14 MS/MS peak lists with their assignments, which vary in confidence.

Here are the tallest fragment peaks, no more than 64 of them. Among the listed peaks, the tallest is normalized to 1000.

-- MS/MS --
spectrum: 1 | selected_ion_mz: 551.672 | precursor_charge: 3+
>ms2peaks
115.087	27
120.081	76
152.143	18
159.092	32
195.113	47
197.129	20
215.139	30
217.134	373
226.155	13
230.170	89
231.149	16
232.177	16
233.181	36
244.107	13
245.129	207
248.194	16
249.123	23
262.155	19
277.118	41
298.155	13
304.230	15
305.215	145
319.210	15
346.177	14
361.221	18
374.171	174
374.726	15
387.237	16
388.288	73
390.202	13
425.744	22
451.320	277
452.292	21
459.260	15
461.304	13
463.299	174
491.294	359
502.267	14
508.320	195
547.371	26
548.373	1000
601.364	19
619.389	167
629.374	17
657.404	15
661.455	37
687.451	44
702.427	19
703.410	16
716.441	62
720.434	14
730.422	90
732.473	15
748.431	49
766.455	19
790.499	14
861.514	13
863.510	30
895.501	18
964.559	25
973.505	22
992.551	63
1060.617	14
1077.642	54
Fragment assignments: 120.081 = immonium F, 159.092 = immonium W, 305.215 = intact tag, 374.171 = internal PFE, 387.237 = y4-NH3²⁺, 390.202 = internal FEI, 451.320 = y1, 548.373 = y2, 619.389 = b2, 661.455 = y3, 716.441 = b3, 790.499 = y4, 863.510 = b4, 964.559 = a5, 992.551 = b5
Likeliest peptide: WK[TMTpro]PFEIPK[TMTpro]
Conf.: very strong, 99%
Monoisotopic mass: 1651.9947 Da
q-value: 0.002
Order not shown by the fragments: W1-K2

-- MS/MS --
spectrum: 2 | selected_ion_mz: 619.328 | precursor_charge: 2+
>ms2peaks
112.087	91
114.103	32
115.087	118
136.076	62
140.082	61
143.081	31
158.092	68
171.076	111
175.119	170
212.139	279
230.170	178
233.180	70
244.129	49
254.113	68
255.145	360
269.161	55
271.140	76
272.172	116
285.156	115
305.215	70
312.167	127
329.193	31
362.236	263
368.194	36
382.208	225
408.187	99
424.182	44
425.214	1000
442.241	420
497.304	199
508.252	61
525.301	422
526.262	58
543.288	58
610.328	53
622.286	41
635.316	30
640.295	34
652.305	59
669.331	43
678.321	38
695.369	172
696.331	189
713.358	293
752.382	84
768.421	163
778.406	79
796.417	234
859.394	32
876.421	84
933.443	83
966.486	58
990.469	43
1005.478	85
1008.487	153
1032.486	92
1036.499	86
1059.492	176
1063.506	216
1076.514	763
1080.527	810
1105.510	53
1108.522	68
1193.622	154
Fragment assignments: 112.087 = immonium R-NH3, 136.076 = immonium Y, 143.081 = internal P[Oxidation]G-CO, 158.092 = y1-NH3, 171.076 = internal P[Oxidation]G, 175.119 = y1, 255.145 = y2-NH3, 272.172 = y2, 305.215 = intact tag, 312.167 = y3-NH3, 329.193 = y3, 362.236 = b1, 425.214 = y4-NH3, 442.241 = y4, 497.304 = a2, 525.301 = b2, 526.262 = y5-NH3, 543.288 = y5, 610.328 = parent-H2O²⁺, 695.369 = b4, 696.331 = y7-NH3, 713.358 = y7, 768.421 = a5, 778.406 = b5-H2O, 796.417 = b5, 859.394 = y8-NH3, 876.421 = y8, 966.486 = b7
Likeliest peptide: [TMTpro]-GYP[Oxidation]GTP[Oxidation]GPR
Conf.: moderate, 75%

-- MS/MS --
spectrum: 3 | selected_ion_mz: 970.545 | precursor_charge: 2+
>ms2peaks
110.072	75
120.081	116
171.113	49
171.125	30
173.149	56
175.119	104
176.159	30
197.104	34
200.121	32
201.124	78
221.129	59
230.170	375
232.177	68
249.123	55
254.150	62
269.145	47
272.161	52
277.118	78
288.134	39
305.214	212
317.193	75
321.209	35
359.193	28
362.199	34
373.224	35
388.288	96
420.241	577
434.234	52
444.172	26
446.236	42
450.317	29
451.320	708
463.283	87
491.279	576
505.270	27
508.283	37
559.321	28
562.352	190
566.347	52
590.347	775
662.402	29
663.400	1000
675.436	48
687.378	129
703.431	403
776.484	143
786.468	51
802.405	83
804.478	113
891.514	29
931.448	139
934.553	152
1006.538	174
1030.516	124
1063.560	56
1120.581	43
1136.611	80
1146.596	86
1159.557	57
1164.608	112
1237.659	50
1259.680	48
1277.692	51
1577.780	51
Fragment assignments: 171.113 = internal AV, 254.150 = internal GTL-H2O, 272.161 = internal GTL, 305.214 = intact tag, 420.241 = b1, 451.320 = y1, 463.283 = a2, 491.279 = b2, 562.352 = a3, 566.347 = y2, 590.347 = b3, 663.400 = y3, 675.436 = a4, 703.431 = b4, 776.484 = y4, 786.468 = b5-H2O, 804.478 = b5, 891.514 = b6, 934.553 = y6, 1006.538 = b7, 1063.560 = b8, 1136.611 = y8, 1146.596 = b9-H2O, 1164.608 = b9, 1237.659 = y9, 1259.680 = b10-H2O, 1277.692 = b10
Likeliest peptide: [TMTpro]-DAVITSN[Deamidated]GTLPDK[TMTpro]
Conf.: very strong, 99%
Monoisotopic mass: 1939.0759 Da
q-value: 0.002
Order not shown by the fragments: none

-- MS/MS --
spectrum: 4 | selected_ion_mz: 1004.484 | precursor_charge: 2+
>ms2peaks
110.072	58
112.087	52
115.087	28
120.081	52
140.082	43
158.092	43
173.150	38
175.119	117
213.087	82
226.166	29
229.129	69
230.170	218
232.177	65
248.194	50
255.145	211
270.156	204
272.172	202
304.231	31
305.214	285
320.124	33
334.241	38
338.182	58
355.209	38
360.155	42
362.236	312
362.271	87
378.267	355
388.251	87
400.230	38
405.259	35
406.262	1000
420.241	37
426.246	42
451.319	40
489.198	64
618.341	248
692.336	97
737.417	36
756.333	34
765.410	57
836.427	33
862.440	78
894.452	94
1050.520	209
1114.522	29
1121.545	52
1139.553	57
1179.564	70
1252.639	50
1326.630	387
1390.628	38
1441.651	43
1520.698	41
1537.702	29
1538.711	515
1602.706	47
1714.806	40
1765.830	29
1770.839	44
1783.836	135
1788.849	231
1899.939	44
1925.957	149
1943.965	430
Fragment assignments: 112.087 = immonium R-NH3, 120.081 = immonium F, 158.092 = y1-NH3, 175.119 = y1, 255.145 = y2-NH3, 272.172 = y2, 305.214 = intact tag, 360.155 = internal PDF, 378.267 = a1, 406.262 = b1, 489.198 = internal PDFE, 618.341 = b3, 737.417 = a4, 756.333 = y6, 765.410 = b4, 894.452 = b5, 1114.522 = y10, 1121.545 = b8-H2O, 1139.553 = b8, 1252.639 = b9, 1390.628 = y12, 1602.706 = y14
Likeliest peptide: [TMTpro]-TPDFESTGLYSAM[Dioxidation]PR
Conf.: strong, 85%
Monoisotopic mass: 2006.9580 Da
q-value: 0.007
Order not shown by the fragments: P2-D3, S6-G8, Y10-M13

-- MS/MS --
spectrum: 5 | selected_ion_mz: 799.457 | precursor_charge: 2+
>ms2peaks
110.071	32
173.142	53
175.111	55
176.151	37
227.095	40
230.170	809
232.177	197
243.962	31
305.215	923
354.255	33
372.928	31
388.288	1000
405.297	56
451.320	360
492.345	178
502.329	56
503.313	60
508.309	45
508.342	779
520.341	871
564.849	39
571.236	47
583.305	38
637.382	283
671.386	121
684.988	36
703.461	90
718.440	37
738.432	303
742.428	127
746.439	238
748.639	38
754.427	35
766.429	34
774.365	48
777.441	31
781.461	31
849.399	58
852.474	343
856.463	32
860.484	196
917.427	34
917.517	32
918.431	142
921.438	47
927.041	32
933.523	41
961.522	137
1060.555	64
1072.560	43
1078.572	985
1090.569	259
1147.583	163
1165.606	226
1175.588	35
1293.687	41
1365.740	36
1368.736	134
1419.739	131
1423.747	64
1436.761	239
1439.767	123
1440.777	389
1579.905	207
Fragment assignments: 305.215 = intact tag, 451.320 = y1, 492.345 = a2, 502.329 = b2-H2O, 503.313 = b2-NH3, 508.342 = y2, 520.341 = b2, 571.236 = internal PENTE, 583.305 = y8²⁺, 637.382 = y3, 718.440 = a4, 738.432 = y4, 746.439 = b4, 852.474 = y5, 860.484 = b5, 961.522 = b6, 1060.555 = y7-H2O, 1072.560 = b7-H2O, 1078.572 = y7, 1090.569 = b7, 1147.583 = b8, 1165.606 = y8
Likeliest peptide: [TMTpro]-KSPENTEGK[TMTpro]
Conf.: moderate, 65%
Other contenders: K[TMTpro]SPENTEGK[TMTpro] (very weak, 30%)

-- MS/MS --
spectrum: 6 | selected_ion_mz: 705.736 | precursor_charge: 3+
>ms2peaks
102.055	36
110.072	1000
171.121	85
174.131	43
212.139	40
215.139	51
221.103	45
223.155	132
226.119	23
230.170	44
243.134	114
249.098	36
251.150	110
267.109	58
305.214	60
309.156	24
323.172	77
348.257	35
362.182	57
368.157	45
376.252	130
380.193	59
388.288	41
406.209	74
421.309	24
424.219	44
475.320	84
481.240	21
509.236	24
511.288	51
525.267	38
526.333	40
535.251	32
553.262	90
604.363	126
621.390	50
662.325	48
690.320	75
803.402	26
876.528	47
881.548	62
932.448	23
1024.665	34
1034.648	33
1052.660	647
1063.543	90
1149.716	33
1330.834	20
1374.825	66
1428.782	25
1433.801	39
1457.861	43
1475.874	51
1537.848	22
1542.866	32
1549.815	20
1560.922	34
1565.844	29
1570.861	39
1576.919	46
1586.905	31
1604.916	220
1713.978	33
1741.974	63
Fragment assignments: 102.055 = immonium E, 110.072 = immonium H, 223.155 = internal HI-CO, 226.119 = internal PQ, 243.134 = y2-H2O, 249.098 = internal EH-H2O, 251.150 = internal HI, 267.109 = internal EH, 305.214 = intact tag, 348.257 = a1, 362.182 = internal EHI-H2O, 368.157 = internal TEH, 376.252 = b1, 380.193 = internal EHI, 475.320 = b2, 481.240 = internal TEHI, 509.236 = internal EHIE, 511.288 = y4, 604.363 = b3, 1149.716 = b5, 1374.825 = b7, 1457.861 = b8-H2O, 1475.874 = b8, 1576.919 = a9, 1586.905 = b9-H2O, 1604.916 = b9, 1713.978 = a10, 1741.974 = b10
Likeliest peptide: [TMTpro]-AVEK[TMTpro]P[Oxidation]PQTEHIEL
Conf.: very weak, 25%

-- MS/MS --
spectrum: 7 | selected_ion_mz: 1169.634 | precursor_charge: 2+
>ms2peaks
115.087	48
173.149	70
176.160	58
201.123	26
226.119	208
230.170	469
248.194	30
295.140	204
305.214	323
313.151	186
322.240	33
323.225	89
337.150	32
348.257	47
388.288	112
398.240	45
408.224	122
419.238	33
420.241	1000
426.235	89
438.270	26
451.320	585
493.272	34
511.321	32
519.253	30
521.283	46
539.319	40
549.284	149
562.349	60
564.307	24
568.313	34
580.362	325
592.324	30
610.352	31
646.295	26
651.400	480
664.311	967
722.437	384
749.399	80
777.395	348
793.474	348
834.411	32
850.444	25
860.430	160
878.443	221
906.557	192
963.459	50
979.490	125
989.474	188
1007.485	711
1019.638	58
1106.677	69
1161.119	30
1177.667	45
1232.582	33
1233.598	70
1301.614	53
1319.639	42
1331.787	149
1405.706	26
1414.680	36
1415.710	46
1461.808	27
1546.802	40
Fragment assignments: 201.123 = internal SI, 226.119 = internal PQ, 295.140 = internal PQS-H2O, 305.214 = intact tag, 313.151 = internal PQS, 420.241 = b1, 426.235 = internal PQSI, 451.320 = y1, 539.319 = internal PQSIL, 549.284 = b2, 562.349 = y2-H2O, 580.362 = y2, 610.352 = internal PQSILA, 646.295 = b3-H2O, 651.400 = y3, 664.311 = b3, 722.437 = y4, 749.399 = a4, 777.395 = b4, 793.474 = y5, 850.444 = a5, 860.430 = b5-H2O, 878.443 = b5, 906.557 = y6, 979.490 = a6, 989.474 = b6-H2O, 1007.485 = b6, 1019.638 = y7, 1106.677 = y8, 1161.119 = parent-NH3²⁺, 1301.614 = b9-H2O, 1319.639 = b9, 1331.787 = y10
Likeliest peptide: [TMTpro]-N[Deamidated]EDITEPQSILAAAEK[TMTpro]
Conf.: very strong, 99%
Monoisotopic mass: 2337.2561 Da
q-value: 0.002
Order not shown by the fragments: P7-Q8

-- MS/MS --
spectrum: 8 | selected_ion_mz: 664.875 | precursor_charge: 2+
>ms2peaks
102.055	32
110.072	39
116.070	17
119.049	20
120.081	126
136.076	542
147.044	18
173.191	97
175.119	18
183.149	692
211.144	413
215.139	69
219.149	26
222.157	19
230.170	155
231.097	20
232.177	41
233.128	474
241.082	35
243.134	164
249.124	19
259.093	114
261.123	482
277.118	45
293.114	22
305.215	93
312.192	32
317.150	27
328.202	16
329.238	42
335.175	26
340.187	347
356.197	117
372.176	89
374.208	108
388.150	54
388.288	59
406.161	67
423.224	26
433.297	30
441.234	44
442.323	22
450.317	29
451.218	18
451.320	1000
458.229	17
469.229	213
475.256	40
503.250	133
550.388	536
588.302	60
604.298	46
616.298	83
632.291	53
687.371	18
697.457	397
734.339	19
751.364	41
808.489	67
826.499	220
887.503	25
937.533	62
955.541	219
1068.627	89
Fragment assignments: 102.055 = immonium E, 120.081 = immonium F, 136.076 = immonium Y, 183.149 = internal PL-CO, 211.144 = internal PL, 215.139 = internal LE-CO, 231.097 = internal EE-CO, 233.128 = a2, 241.082 = internal EE-H2O, 243.134 = internal LE, 249.124 = internal EF-CO, 259.093 = internal EE, 261.123 = b2, 277.118 = internal EF, 305.215 = intact tag, 340.187 = internal PLE, 356.197 = b3-H2O, 372.176 = internal LEE, 374.208 = b3, 388.150 = internal EEF-H2O, 406.161 = internal EEF, 451.320 = y1, 469.229 = internal PLEE, 475.256 = a4, 503.250 = b4, 550.388 = y2, 604.298 = a5, 616.298 = internal PLEEF, 632.291 = b5, 697.457 = y3, 808.489 = y4-H2O, 826.499 = y4, 937.533 = y5-H2O, 955.541 = y5, 1068.627 = y6
Likeliest peptide: YPLEEFVK[TMTpro]
Conf.: very strong, 99%
Monoisotopic mass: 1327.7348 Da
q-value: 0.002
Order not shown by the fragments: Y1-P2

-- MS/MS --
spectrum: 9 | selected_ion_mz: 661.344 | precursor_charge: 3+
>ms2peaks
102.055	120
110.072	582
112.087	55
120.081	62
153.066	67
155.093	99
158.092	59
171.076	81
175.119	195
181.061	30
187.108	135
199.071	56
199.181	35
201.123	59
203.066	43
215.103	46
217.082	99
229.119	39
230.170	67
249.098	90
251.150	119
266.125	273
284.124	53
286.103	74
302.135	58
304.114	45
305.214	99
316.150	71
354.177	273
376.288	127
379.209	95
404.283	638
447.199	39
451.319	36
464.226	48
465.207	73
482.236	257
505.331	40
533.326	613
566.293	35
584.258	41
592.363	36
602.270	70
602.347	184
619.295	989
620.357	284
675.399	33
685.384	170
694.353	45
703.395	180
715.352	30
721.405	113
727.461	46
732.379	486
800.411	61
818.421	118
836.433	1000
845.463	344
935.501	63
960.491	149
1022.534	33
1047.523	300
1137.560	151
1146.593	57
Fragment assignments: -
Likeliest peptide: unidentified

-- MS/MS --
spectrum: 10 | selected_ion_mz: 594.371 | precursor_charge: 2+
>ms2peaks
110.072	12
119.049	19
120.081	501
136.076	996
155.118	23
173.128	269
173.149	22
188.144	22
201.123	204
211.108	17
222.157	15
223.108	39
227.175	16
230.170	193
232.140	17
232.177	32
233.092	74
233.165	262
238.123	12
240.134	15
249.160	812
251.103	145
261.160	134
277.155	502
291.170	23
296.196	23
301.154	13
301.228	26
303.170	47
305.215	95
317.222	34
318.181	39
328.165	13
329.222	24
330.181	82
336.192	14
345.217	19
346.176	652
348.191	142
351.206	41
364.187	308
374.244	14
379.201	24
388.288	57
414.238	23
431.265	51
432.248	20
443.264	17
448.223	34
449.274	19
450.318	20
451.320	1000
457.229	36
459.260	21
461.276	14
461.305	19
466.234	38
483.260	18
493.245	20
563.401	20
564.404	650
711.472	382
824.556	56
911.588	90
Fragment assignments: 120.081 = immonium F, 136.076 = immonium Y, 173.128 = internal SL-CO, 201.123 = internal SL, 223.108 = internal YS-CO, 233.092 = internal YS-H2O, 233.165 = internal LF-CO, 249.160 = a2, 251.103 = internal YS, 261.160 = internal LF, 277.155 = b2, 305.215 = intact tag, 330.181 = internal SLF-H2O, 336.192 = a3, 346.176 = b3-H2O, 348.191 = internal SLF, 364.187 = b3, 374.244 = internal LFL, 451.320 = y1, 459.260 = b4-H2O, 461.276 = internal SLFL, 564.404 = y2, 711.472 = y3, 824.556 = y4, 911.588 = y5
Likeliest peptide: LYSLFLK[TMTpro]
Conf.: weak, 50%
Other contenders: LYSIFIK[TMTpro] (weak, 50%)

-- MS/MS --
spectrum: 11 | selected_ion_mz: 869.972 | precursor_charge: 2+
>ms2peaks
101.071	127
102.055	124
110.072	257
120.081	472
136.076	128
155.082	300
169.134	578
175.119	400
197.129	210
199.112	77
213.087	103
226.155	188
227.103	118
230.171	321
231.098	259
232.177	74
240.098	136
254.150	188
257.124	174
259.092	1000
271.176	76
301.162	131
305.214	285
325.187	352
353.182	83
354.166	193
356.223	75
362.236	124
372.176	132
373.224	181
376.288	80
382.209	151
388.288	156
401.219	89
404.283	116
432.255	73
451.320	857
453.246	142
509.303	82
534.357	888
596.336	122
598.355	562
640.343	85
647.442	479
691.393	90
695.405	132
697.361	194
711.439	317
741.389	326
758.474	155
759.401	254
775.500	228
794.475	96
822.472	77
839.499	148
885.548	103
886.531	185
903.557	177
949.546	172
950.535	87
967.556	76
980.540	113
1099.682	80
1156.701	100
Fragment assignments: 101.071 = immonium Q, 102.055 = immonium E, 120.081 = immonium F, 175.119 = y1, 305.214 = intact tag, 362.236 = b1, 509.303 = b2, 596.336 = b3, 640.343 = y5-H2O, 695.405 = b4, 741.389 = y6-H2O, 759.401 = y6, 794.475 = b5, 980.540 = b7
Likeliest peptide: [TMTpro]-GFSVVADTP[Oxidation]ELQR
Conf.: very weak, 25%

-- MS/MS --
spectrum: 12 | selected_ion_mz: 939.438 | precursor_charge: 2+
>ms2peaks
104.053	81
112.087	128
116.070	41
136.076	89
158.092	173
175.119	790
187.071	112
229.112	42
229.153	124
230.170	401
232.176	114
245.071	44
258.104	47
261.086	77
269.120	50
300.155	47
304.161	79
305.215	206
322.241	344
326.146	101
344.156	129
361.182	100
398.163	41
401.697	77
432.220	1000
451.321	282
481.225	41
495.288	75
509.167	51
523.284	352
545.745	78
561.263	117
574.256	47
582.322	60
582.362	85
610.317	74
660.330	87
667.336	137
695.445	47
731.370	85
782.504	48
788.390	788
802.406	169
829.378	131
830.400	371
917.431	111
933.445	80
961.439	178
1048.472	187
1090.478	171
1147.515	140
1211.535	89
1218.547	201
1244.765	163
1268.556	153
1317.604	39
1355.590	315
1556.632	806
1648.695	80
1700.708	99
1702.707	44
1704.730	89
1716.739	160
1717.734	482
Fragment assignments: 104.053 = immonium M, 112.087 = immonium R-NH3, 136.076 = immonium Y, 158.092 = y1-NH3, 175.119 = y1, 187.071 = internal EG, 300.155 = internal AVE, 304.161 = y2, 305.215 = intact tag, 344.156 = y3-NH3, 361.182 = y3, 432.220 = y4, 495.288 = a1, 523.284 = b1, 561.263 = y5, 582.322 = a2, 610.317 = b2, 660.330 = y6, 667.336 = b3, 731.370 = y7, 788.390 = y8, 802.406 = a4, 830.400 = b4, 917.431 = y9, 933.445 = a5, 961.439 = b5, 1048.472 = y10, 1090.478 = b6, 1147.515 = b7, 1211.535 = y11, 1218.547 = b8, 1268.556 = y12, 1317.604 = b9, 1355.590 = y13
Likeliest peptide: [TMTpro]-W[Dioxidation]SGYMEGAVEAGER
Conf.: strong, 90%
Monoisotopic mass: 1876.8586 Da
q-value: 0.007
Order not shown by the fragments: none

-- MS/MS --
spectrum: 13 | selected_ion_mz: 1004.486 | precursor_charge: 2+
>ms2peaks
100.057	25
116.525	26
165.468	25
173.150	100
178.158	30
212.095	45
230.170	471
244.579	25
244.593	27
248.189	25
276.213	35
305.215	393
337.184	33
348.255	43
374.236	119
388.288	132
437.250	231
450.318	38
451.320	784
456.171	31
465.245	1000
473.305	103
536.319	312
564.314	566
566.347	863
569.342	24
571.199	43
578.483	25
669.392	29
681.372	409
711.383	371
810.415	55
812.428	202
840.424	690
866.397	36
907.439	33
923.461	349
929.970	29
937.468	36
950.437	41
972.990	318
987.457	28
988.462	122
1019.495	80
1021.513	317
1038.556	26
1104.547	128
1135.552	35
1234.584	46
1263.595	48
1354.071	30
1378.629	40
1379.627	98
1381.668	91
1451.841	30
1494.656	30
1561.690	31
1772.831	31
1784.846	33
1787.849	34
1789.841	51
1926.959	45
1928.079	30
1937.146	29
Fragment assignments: 305.215 = intact tag, 437.250 = a1, 451.320 = y1, 456.171 = internal PNEN[Deamidated], 465.245 = b1, 536.319 = a2, 564.314 = b2, 566.347 = y2, 571.199 = internal PNEN[Deamidated]D, 681.372 = y3, 711.383 = b3, 810.415 = y4, 812.428 = a4, 840.424 = b4, 907.439 = y5-NH3, 923.461 = b5-CH4SO, 987.457 = b5, 1021.513 = y6, 1104.547 = y7-CH4SO, 1263.595 = b8-CH4SO, 1378.629 = b9-CH4SO
Likeliest peptide: [TMTpro]-C[Carbamidomethyl]VFEM[Oxidation]PNEN[Deamidated]DK[TMTpro]
Conf.: very strong, 99%
Monoisotopic mass: 2006.9575 Da
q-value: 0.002
Order not shown by the fragments: P6-N7

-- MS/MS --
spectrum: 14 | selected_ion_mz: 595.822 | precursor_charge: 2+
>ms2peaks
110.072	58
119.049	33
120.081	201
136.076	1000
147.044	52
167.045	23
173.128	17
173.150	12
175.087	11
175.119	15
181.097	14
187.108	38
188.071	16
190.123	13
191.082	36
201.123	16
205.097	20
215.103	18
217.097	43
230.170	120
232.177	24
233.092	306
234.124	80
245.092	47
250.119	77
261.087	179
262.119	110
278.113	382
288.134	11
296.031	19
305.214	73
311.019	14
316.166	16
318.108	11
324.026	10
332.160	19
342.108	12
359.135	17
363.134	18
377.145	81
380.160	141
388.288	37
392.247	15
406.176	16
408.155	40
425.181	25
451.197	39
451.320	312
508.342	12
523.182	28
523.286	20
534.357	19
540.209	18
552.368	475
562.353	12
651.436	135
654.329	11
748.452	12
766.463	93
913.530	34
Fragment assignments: 120.081 = immonium F, 136.076 = immonium Y, 173.128 = internal VT-CO, 187.108 = internal DV-CO, 201.123 = internal VT, 215.103 = internal DV, 234.124 = internal NF-CO, 250.119 = a2, 261.087 = b2-NH3, 262.119 = internal NF, 278.113 = b2, 305.214 = intact tag, 377.145 = internal NFD, 408.155 = b3-NH3, 425.181 = b3, 451.320 = y1, 523.182 = b4-NH3, 534.357 = y2-H2O, 540.209 = b4, 552.368 = y2, 651.436 = y3, 748.452 = y4-H2O, 766.463 = y4, 913.530 = y5
Likeliest peptide: YNFDVTK[TMTpro]
Conf.: very strong, 98%
Monoisotopic mass: 1189.6304 Da
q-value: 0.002
Order not shown by the fragments: Y1-N2

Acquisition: Taxonomy: Homo sapiens. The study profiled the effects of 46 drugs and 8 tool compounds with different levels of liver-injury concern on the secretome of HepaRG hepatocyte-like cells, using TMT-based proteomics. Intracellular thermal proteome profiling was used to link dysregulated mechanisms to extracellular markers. Enzyme: trypsin.